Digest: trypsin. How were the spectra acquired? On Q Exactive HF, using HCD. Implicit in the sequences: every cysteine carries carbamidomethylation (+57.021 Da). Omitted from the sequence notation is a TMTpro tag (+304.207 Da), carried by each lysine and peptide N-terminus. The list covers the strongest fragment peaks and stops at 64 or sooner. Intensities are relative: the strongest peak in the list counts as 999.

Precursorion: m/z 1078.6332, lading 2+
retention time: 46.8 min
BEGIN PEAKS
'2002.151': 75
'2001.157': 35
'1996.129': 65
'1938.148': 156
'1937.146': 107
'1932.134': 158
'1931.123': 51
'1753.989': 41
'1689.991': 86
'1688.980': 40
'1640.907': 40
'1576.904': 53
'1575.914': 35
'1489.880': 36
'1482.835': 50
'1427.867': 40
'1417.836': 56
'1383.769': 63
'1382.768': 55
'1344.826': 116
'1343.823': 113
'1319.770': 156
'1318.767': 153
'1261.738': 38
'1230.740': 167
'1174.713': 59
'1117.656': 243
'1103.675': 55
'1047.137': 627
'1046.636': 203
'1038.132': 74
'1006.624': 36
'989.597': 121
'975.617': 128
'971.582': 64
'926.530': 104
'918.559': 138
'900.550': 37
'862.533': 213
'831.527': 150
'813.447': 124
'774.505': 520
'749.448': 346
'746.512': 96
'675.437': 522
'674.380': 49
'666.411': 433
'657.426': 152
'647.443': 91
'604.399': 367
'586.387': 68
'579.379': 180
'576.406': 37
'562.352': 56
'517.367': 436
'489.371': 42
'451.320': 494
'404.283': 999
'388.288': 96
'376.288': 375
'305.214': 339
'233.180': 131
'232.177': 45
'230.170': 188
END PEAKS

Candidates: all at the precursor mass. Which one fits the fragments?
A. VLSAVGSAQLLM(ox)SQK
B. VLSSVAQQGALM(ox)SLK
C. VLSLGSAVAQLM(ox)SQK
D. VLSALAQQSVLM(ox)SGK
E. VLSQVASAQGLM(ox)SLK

Select A (VLSAVGSAQLLM(ox)SQK).

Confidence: 99%
Fragment annotation: {"305.21": "whole tag", "376.29": "a1", "404.28": "b1", "451.32": "y1", "489.37": "a2", "517.37": "b2", "562.35": "y2-NH3", "576.41": "a3", "579.38": "y2", "586.39": "b3-H2O", "604.40": "b3", "647.44": "a4", "657.43": "b4-H2O", "666.41": "y3", "675.44": "b4", "746.51": "a5", "749.45": "y4-CH4SO", "774.51": "b5", "813.45": "y4", "831.53": "b6", "862.53": "y5-CH4SO", "900.55": "b7-H2O", "918.56": "b7", "926.53": "y5", "971.58": "b8-H2O", "975.62": "y6-CH4SO", "989.60": "b8", "1046.64": "p-CH4SO++", "1103.68": "y7-CH4SO", "1117.66": "b9", "1174.71": "y8-CH4SO", "1230.74": "b10", "1261.74": "y9-CH4SO", "1318.77": "y10-CH4SO", "1319.77": "y10-CH4SO M+1", "1343.82": "b11", "1344.83": "b11 M+1", "1382.77": "y10", "1383.77": "y10 M+1", "1417.84": "y11-CH4SO", "1575.91": "y13-CH4SO", "1576.90": "y13-CH4SO M+1", "1688.98": "y14-CH4SO"}